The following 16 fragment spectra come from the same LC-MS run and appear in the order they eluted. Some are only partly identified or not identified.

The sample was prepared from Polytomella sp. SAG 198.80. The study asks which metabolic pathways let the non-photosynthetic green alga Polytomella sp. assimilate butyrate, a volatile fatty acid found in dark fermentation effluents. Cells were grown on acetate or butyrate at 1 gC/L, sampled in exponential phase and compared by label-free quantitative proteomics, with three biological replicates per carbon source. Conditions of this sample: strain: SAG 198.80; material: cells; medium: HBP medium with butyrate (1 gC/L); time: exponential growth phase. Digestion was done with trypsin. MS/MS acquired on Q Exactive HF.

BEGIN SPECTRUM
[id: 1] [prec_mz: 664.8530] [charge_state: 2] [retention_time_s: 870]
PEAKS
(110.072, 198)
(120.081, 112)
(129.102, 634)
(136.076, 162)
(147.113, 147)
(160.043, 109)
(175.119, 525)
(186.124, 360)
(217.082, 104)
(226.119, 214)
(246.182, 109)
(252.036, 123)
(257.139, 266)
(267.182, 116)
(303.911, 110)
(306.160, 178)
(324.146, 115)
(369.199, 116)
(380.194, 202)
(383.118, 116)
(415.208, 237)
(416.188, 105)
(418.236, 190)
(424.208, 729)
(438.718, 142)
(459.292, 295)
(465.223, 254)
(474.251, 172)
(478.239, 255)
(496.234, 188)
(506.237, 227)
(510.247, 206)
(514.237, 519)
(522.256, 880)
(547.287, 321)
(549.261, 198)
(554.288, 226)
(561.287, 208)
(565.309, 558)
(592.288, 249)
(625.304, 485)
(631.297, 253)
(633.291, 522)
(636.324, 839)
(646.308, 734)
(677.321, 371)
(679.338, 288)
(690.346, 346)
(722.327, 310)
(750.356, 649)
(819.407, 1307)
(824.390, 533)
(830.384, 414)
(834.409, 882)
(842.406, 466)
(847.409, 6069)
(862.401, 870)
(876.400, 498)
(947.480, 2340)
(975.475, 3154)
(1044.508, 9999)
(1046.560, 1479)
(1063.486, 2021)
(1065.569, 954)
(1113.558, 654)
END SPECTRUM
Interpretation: GKVPQEAIAEMR
Certainty: likely
Explained peaks: 175.119: y1+; 306.160: y2+; 506.237: y4+; 819.407: y7+; 947.480: y8+; 1044.508: y9+; 186.124: b2+; 465.223: y8-H2O++; 267.182: b3-H2O+

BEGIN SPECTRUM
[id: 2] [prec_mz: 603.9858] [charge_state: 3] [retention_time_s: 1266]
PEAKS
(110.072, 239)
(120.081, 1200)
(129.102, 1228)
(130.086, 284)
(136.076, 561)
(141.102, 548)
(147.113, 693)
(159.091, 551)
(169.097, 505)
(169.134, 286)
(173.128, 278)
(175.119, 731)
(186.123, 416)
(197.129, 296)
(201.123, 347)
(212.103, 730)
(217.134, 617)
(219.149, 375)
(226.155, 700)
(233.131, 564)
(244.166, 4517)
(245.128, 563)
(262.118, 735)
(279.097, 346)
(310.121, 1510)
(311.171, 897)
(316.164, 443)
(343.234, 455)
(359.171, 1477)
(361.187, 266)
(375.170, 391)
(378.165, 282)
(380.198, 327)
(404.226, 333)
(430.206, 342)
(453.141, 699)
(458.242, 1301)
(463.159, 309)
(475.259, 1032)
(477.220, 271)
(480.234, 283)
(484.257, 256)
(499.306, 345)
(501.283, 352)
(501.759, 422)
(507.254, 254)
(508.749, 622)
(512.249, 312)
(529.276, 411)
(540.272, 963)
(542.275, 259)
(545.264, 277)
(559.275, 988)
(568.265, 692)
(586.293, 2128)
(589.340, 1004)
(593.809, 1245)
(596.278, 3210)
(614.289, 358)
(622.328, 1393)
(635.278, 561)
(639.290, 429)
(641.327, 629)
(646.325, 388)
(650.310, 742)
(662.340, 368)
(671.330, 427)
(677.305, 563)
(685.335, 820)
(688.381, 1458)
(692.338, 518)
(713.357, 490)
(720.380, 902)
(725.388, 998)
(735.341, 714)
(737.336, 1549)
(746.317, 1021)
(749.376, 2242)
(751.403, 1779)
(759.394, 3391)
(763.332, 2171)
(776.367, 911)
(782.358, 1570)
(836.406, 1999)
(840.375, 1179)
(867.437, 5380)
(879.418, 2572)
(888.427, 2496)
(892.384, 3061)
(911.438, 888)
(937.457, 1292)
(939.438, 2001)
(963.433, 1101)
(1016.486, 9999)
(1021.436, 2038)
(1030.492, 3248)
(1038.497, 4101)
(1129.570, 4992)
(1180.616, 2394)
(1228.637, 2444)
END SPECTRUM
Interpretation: APFNVTTSSGKDYVVPK
Certainty: very likely
Explained peaks: 147.113: y1+; 244.166: y2+; 343.234: y3+; 720.380: y6+; 1180.616: y11+; 641.327: y12++; 169.097: b2+; 316.164: b3+; 430.206: b4+; 529.276: b5+; 129.102: y1-H2O+; 130.086: y1-NH3+; 226.155: y2-H2O+; 512.249: b5-NH3+; 713.357: b7-H2O+; 141.102: a2+; 501.283: a5+; 120.081: F immonium; 136.076: Y immonium

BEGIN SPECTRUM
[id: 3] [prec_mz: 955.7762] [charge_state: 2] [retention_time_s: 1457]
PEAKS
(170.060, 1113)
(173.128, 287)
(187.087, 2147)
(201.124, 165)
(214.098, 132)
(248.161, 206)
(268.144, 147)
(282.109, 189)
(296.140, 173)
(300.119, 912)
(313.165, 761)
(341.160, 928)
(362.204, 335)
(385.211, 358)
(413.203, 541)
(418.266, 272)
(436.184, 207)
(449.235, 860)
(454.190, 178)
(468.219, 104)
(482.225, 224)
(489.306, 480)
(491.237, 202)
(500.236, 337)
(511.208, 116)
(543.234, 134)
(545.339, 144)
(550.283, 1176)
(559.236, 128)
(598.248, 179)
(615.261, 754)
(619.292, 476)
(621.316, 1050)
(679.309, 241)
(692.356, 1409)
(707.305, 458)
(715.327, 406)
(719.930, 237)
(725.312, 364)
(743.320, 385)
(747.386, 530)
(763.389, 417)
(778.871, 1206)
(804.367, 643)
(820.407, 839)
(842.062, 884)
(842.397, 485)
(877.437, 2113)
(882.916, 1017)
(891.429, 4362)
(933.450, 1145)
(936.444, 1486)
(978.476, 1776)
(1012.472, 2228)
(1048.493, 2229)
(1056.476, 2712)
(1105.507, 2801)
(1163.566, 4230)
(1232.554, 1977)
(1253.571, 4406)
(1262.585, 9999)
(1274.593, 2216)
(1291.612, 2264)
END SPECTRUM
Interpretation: no reliable match

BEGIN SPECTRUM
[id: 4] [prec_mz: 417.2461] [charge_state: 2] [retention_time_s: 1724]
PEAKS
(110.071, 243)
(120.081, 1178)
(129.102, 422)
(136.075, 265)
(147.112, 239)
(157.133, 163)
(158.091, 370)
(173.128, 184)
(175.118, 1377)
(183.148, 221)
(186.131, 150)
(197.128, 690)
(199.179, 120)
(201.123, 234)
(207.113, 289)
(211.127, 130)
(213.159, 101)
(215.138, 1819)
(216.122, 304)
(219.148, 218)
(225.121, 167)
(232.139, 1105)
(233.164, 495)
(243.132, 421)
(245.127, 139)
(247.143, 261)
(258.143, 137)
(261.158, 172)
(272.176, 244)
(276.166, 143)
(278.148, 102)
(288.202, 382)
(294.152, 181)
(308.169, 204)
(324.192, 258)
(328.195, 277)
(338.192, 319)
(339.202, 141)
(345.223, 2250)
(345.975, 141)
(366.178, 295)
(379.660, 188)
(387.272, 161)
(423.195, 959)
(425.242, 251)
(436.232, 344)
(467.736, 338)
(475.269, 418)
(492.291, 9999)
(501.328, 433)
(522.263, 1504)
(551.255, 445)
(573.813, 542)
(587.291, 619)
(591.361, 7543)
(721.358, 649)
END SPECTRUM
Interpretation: ELVFIGR
Certainty: very likely
Explained peaks: 175.118: y1+; 232.139: y2+; 345.223: y3+; 492.291: y4+; 591.361: y5+; 243.132: b2+; 158.091: y1-NH3+; 328.195: y3-NH3+; 475.269: y4-NH3+; 225.121: b2-H2O+; 324.192: b3-H2O+; 215.138: a2+; 213.159: int. LV; 219.148: int. VF-CO; 233.164: int. FI-CO; 247.143: int. VF; 261.158: int. FI; 120.081: F immonium

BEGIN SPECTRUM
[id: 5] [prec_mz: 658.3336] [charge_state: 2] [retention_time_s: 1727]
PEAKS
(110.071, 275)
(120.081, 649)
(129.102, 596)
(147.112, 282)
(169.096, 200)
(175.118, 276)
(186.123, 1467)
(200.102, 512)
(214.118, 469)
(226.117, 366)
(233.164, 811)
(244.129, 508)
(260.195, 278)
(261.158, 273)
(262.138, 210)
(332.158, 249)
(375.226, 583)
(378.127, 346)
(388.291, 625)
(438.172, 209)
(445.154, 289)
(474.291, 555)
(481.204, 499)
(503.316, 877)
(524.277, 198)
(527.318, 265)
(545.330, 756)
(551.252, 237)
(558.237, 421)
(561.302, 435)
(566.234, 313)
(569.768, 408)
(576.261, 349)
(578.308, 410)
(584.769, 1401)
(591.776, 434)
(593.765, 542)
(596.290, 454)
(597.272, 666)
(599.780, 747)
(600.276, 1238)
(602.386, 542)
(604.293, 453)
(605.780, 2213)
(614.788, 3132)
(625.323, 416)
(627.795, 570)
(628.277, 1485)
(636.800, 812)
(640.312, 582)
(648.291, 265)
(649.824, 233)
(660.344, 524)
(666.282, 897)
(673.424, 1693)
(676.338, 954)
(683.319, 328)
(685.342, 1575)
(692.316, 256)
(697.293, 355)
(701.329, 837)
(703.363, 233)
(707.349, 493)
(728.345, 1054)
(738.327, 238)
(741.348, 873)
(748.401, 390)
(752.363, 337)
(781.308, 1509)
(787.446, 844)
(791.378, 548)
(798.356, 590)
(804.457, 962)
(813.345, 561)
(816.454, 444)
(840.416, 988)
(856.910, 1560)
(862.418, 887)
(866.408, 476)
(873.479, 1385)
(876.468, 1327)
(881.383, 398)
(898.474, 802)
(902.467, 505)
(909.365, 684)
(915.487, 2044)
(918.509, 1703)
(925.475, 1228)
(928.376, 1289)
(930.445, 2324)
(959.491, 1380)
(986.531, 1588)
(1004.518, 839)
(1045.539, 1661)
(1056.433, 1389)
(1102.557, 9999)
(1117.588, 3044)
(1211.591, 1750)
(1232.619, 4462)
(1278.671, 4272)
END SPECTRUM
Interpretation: NVGEEELAVLDK
Certainty: very likely
Explained peaks: 147.112: y1+; 262.138: y2+; 375.226: y3+; 474.291: y4+; 545.330: y5+; 787.446: y7+; 1045.539: y9+; 1102.557: y10+; 214.118: b2+; 129.102: y1-H2O+; 244.129: y2-H2O+; 527.318: y5-H2O+; 898.474: y8-H2O+; 186.123: a2+; 649.824: precursor-NH3++

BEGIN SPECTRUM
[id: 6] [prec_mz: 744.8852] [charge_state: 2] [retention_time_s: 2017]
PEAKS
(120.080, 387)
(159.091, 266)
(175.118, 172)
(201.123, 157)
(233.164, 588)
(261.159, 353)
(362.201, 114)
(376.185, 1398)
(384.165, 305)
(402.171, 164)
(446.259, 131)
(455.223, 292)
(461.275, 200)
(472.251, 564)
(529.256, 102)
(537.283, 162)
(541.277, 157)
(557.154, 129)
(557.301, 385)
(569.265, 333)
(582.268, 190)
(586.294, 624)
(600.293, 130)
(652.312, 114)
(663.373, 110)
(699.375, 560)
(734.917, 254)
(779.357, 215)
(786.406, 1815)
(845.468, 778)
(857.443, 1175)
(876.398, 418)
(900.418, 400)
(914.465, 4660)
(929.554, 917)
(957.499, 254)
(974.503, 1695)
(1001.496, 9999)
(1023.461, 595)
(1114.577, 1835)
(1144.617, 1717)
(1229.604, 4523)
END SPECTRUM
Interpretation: ASWGIEVSNVEAVK
Certainty: likely
Explained peaks: 446.259: y4+; 845.468: y8+; 974.503: y9+; 1144.617: y11+; 402.171: b4+; 957.499: y9-NH3+; 384.165: b4-H2O+; 159.091: W immonium

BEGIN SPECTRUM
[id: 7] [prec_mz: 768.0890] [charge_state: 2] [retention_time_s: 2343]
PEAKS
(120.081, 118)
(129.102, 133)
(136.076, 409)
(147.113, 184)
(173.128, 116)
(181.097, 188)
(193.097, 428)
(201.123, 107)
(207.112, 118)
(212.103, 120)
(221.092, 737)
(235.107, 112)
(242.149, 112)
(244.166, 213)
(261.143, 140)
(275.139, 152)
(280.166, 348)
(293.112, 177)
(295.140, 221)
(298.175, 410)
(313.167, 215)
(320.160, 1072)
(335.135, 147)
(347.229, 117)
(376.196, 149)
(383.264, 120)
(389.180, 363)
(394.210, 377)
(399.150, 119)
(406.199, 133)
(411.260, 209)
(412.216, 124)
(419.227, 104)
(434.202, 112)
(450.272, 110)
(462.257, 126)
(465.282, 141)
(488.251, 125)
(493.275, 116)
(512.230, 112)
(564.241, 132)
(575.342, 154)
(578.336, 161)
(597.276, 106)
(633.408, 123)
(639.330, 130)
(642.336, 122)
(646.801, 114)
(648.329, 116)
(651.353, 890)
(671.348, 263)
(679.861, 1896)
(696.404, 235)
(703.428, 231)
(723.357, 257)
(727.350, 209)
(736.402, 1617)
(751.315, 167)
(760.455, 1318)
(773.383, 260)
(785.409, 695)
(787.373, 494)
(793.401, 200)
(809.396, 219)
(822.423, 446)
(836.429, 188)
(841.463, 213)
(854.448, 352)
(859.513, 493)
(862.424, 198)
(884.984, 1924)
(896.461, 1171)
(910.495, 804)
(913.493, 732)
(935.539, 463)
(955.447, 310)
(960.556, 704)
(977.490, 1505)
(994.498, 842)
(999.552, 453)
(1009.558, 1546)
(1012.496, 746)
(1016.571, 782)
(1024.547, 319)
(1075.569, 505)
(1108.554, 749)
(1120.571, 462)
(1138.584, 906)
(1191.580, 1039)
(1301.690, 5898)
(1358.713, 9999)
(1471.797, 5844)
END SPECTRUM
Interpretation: none found

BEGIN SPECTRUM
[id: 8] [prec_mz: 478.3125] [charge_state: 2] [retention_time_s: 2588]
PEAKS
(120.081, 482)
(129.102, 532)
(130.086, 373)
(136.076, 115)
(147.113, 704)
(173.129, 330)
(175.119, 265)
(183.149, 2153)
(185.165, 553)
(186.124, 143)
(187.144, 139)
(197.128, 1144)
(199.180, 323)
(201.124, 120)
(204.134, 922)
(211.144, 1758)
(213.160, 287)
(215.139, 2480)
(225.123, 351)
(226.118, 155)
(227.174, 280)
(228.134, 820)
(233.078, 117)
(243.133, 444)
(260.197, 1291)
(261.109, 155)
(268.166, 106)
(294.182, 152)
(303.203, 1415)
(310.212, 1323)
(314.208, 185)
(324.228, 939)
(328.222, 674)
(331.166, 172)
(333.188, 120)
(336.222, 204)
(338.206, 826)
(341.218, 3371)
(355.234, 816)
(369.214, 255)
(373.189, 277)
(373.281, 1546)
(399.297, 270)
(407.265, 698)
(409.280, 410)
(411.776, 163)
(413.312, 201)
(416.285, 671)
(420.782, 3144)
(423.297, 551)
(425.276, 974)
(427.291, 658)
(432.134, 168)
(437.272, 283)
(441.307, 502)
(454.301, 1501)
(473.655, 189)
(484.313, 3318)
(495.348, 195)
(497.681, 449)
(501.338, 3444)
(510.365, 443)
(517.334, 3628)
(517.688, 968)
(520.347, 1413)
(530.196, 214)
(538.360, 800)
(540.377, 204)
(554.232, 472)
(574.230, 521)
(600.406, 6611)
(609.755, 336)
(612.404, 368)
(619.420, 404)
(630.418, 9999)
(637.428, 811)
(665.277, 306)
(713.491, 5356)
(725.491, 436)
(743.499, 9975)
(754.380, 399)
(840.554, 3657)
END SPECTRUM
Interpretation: ELLVQLLK
Certainty: very likely
Explained peaks: 147.113: y1+; 260.197: y2+; 373.281: y3+; 501.338: y4+; 600.406: y5+; 713.491: y6+; 243.133: b2+; 129.102: y1-H2O+; 130.086: y1-NH3+; 484.313: y4-NH3+; 225.123: b2-H2O+; 338.206: b3-H2O+; 437.272: b4-H2O+; 215.139: a2+; 328.222: a3+; 341.218: int. LVQ; 355.234: int. QLL; 454.301: int. LLVQ
Probably mixed in: LPLLTLVGK (2+), giving 204.134: y2+; 211.144: b2+; 303.203: y3+; 324.228: b3+; 416.285: y4+; 517.334: y5+; 538.360: b5+; 630.418: y6+; 743.499: y7+; 840.554: y8+

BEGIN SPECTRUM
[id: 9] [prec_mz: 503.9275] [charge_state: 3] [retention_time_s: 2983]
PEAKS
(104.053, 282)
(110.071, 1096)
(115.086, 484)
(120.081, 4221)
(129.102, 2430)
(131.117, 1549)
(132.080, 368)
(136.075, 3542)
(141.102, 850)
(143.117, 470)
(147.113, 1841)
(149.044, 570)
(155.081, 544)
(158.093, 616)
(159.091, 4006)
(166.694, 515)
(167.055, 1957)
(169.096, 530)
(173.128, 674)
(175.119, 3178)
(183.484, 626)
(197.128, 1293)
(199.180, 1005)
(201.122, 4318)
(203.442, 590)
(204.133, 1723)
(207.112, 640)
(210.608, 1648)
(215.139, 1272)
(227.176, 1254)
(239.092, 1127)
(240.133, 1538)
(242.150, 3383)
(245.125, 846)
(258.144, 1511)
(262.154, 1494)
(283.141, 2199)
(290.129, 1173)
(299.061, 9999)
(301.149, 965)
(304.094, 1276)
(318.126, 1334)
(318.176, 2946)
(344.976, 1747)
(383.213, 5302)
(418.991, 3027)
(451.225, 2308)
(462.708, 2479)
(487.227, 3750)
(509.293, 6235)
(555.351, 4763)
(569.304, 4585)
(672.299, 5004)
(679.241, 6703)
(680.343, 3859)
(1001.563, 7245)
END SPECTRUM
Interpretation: unknown

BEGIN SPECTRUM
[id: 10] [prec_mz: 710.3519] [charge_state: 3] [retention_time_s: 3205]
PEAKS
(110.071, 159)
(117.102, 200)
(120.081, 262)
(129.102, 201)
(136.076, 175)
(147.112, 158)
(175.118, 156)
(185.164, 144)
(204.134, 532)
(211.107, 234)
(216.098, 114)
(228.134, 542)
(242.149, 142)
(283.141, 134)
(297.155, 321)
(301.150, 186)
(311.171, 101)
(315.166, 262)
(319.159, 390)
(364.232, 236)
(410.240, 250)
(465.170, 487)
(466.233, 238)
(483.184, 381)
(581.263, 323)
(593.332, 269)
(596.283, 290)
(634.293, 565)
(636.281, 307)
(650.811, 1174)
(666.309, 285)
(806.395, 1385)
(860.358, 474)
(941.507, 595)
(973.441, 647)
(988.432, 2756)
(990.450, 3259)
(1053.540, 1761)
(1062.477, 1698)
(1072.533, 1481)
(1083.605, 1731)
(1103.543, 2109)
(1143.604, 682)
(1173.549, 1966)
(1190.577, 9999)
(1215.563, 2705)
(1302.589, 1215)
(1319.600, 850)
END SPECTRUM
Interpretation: unassigned

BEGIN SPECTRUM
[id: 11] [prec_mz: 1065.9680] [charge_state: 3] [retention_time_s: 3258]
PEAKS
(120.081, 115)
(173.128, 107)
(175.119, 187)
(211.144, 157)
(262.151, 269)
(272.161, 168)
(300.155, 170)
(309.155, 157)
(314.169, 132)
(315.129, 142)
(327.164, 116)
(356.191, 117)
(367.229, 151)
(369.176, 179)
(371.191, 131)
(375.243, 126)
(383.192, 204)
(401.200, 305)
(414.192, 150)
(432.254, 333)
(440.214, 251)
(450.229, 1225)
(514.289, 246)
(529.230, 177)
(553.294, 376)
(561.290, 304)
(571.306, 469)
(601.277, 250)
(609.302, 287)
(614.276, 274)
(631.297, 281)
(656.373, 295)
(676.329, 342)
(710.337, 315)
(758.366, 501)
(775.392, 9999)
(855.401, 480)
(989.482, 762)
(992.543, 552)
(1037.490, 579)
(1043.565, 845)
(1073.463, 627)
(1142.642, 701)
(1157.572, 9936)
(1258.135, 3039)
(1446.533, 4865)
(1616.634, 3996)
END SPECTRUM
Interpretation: unknown

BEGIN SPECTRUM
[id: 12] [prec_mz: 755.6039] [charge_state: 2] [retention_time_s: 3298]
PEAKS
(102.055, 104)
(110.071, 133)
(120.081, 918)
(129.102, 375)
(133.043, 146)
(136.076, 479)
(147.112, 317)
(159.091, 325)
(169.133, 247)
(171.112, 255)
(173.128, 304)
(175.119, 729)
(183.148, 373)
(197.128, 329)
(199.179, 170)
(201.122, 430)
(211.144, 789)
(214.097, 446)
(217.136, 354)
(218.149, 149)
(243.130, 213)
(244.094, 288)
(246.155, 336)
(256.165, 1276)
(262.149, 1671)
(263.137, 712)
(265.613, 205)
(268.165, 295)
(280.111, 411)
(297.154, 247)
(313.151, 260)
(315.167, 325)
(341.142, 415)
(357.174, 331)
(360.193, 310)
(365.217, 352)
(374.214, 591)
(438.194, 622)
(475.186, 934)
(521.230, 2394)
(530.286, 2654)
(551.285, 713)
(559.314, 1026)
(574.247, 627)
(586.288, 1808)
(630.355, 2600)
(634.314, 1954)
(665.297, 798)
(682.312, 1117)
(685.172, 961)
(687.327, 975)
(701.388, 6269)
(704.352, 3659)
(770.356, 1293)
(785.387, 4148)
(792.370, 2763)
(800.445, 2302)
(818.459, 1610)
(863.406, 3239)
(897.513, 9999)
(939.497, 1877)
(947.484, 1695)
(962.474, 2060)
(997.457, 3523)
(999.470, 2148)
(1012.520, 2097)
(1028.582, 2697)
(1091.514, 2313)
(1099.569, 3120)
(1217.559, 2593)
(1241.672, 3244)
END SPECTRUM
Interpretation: none found

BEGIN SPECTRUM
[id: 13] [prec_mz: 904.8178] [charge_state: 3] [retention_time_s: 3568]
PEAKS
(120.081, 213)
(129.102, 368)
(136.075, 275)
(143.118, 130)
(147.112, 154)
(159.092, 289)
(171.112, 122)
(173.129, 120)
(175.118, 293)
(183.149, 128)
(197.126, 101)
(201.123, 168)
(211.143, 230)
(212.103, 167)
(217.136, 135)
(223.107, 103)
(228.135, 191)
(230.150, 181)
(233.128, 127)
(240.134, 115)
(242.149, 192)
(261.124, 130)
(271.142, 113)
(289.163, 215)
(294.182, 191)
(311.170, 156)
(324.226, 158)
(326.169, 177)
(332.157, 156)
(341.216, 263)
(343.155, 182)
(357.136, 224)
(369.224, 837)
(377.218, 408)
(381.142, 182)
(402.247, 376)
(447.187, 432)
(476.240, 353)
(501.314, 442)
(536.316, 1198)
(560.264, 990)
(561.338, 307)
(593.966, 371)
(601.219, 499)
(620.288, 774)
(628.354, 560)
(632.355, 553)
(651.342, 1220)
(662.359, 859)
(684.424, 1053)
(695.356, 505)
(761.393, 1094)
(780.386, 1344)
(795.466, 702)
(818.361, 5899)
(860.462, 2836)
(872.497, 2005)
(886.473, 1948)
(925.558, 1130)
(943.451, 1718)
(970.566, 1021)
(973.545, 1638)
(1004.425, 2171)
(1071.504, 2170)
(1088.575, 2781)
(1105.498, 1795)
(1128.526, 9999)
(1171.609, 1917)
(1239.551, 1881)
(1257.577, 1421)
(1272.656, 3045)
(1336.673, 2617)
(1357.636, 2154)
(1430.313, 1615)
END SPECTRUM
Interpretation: no confident match

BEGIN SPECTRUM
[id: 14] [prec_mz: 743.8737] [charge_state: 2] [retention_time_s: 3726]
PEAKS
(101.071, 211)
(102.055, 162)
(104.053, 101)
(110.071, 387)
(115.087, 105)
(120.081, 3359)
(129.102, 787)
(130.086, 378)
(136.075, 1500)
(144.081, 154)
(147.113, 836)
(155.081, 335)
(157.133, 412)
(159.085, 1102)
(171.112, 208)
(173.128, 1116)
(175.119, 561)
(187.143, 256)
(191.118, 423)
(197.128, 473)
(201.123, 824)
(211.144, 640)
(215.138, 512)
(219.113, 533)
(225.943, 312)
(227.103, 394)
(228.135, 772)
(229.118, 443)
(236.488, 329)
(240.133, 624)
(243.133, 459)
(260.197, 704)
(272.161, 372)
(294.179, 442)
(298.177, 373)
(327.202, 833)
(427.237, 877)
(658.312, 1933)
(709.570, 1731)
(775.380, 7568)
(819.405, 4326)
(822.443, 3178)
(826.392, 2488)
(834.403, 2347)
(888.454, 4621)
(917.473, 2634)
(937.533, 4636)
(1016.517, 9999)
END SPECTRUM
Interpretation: unidentified

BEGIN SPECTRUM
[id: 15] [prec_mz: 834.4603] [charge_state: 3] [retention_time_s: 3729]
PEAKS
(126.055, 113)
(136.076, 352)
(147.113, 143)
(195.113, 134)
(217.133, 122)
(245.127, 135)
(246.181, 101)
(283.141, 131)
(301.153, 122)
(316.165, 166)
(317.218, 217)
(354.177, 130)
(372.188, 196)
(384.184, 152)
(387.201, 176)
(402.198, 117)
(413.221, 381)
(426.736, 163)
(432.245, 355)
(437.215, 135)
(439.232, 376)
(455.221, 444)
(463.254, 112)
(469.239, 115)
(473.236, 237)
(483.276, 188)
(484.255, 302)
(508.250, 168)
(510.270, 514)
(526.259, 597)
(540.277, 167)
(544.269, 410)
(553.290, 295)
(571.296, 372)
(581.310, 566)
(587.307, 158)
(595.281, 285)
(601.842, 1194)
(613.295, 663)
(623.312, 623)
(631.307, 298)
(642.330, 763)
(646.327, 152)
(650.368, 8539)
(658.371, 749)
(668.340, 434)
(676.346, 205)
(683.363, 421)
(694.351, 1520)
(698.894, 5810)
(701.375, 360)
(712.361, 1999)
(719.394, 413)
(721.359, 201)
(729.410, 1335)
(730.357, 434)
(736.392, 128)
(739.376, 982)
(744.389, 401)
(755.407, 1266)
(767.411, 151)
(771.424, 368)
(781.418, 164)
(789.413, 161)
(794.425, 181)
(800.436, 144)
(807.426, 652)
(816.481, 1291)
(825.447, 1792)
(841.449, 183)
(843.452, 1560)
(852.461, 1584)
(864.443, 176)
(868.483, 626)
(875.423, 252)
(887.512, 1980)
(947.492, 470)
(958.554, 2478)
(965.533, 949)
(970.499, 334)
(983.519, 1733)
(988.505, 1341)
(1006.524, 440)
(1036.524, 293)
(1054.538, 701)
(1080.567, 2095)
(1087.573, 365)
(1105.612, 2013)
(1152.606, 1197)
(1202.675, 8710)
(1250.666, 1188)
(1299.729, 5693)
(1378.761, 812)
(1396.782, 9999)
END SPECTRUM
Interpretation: unassigned

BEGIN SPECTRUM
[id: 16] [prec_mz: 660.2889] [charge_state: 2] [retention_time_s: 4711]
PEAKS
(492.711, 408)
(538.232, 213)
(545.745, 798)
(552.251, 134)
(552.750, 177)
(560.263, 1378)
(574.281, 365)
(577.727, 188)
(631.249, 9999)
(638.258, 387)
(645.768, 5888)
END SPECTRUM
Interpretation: unassigned